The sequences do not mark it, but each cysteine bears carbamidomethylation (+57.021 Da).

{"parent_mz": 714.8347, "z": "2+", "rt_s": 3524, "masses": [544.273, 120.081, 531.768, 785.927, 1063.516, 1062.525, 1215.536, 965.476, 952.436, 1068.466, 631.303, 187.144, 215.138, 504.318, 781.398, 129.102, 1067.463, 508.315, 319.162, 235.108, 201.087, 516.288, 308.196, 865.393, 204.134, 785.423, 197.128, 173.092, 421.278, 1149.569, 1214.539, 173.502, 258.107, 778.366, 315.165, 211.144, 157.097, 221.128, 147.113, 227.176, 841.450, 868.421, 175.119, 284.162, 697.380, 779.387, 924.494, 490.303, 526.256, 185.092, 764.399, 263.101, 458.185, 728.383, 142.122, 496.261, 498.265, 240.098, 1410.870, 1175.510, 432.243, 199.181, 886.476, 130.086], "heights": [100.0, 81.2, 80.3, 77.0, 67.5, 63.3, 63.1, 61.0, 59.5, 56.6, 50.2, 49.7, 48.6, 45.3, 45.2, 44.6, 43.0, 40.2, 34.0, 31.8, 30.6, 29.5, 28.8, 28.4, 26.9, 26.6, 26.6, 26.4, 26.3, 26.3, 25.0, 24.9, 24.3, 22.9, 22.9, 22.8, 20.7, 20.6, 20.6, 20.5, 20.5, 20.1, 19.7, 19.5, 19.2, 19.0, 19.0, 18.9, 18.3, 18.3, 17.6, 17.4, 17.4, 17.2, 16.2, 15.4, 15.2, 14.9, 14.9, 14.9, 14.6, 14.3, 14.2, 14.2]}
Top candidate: LTFDSSFSPNT(+27.99)GK
Assignment confidence: 85%
Alternative assignments: none in contention
Formula: C63H93N15O23
Precursor error: -1.4 ppm
Cleavages seen: 8 of 12
Order not fixed by the main ion series: L1-T2, P9-T11
Interpreted peaks: 120.081 [Imm-F] | 129.102 [y1-H2O] | 130.086 [y1-NH3] | 147.113 [y1] | 187.144 [a2] | 197.128 [b2-H2O] | 204.134 [y2] | 215.138 [b2] | 315.165 [y3-H2O] | 544.273 [y5] | 631.303 [y6] | 778.366 [y7] | 952.436 [y9] | 1067.463 [y10] | 1068.466 [y10 iso1] | 1214.539 [y11]

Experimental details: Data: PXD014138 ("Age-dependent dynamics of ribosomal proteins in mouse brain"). Derived from Mus musculus. Experimental condition: strain: CD-1 IGS. Cleaved with trypsin. Data were collected on Orbitrap Fusion.